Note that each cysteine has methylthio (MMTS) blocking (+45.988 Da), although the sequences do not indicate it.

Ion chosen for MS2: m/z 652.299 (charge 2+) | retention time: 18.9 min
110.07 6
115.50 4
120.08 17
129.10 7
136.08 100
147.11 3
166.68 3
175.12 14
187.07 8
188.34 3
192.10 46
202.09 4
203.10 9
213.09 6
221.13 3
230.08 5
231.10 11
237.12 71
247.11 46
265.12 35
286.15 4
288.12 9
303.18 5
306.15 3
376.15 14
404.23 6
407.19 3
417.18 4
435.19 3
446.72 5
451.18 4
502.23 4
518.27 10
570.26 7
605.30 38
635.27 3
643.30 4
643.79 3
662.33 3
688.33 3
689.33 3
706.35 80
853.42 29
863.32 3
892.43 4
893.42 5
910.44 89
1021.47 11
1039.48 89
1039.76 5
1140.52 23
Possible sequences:
1) YTEGFTSNTQR [99%]
Mods: none
Chemical formula: C55H82N16O21
Cleavages seen: 10 of 10
Residues whose order the peaks leave open: none
Identified fragments:
120.08,immonium F
136.08,immonium Y
175.12,y1
187.07,int(EG)
203.10,int(TE-28)
213.09,int(TE-18)
231.10,int(TE)
237.12,a2
247.11,b2-18
265.12,b2
286.15,y2-17
303.18,y2
306.15,int(GFT)
376.15,b3-18
404.23,y3
446.72,y8-18^2
451.18,b4
518.27,y4
605.30,y5
643.79,parent-17^2
688.33,y6-18
689.33,y6-17
706.35,y6
853.42,y7
892.43,y8-18
893.42,y8-17
910.44,y8
1021.47,y9-18
1039.48,y9
1140.52,y10

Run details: Digestion of the proteins employed trypsin. Fragmentation by HCD; spectra measured on Orbitrap Exploris 480.